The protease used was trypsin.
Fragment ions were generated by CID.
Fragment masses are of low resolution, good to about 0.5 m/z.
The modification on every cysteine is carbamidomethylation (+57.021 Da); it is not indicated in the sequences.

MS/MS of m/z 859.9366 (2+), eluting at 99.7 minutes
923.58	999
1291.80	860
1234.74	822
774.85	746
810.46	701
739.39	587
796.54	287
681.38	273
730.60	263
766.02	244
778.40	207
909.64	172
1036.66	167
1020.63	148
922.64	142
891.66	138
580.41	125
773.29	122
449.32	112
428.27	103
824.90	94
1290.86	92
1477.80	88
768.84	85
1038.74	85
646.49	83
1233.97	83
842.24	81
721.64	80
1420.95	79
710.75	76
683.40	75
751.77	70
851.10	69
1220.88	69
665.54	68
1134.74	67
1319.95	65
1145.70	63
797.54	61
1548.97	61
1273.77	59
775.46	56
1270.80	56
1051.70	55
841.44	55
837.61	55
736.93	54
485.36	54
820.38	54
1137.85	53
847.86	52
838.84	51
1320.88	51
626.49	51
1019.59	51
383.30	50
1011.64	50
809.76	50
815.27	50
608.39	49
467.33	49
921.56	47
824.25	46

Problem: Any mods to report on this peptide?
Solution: Yes. Reportable: a heavy SILAC label on R16.

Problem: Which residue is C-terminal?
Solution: Arginine, written R.

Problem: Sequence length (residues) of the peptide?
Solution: Residues: 16.

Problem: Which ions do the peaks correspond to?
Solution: y3+ (449.32), y4+ (580.41), y5+ (681.38), y6+ (810.46), y7+ (923.58), y8+ (1036.66), y9+ (1137.85), y10+ (1234.74), y11+ (1291.80), y11++ (646.49), y12+ (1420.95), y13+ (1477.80), y13++ (739.39), y14+ (1548.97), y14++ (774.85), y15++ (824.90), b5+ (428.27), b6+ (485.36), b8+ (683.40), b9+ (796.54), b10+ (909.64), b11+ (1038.74), b13+ (1270.80), y8-NH3+ (1019.59), y11-H2O+ (1273.77), y13-H2O++ (730.60), y14-H2O++ (766.02), b6-H2O+ (467.33), b8-H2O+ (665.54), b10-H2O+ (891.66), b11-H2O+ (1020.63), parent-H2O++ (851.10), b9+ isotope (797.54)

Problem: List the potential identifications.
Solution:
- AVAGEGPTLIETMTYR[Label:13C(6)15N(4)], 99%

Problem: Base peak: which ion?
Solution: Ion: y7+. m/z: 923.58. Corresponds to the last 7 residues (IETMTYR), charge 1+.

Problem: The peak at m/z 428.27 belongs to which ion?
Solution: m/z 428.27 = b5+; the first 5 residues (AVAGE), charge 1+.

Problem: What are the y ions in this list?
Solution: y3, y4, y5, y6, y7, y8, y9, y10, y11, y12, y13, y14 and y15.